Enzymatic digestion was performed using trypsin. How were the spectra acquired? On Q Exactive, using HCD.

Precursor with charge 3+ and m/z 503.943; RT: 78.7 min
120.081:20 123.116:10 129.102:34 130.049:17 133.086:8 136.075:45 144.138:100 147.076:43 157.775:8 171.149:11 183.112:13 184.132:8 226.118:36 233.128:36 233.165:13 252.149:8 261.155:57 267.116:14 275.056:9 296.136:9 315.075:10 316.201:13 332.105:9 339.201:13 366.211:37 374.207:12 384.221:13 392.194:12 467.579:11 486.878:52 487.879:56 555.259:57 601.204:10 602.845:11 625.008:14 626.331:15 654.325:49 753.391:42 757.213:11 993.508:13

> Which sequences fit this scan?
QVGVPYIVVYMNK
Posterior probability: 99%

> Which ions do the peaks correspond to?
261.155 -> y2 +NK | 392.194 -> y3 +M | 555.259 -> y4 +Y | 654.325 -> y5 +V | 753.391 -> y6 +V | 384.221 -> b4 | 129.102 -> y1-H2O | 366.211 -> b4-H2O | 626.331 -> b6-H2O | 374.207 -> int PYI | 136.075 -> Y immonium

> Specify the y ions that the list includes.
y2, y3, y4, y5 and y6.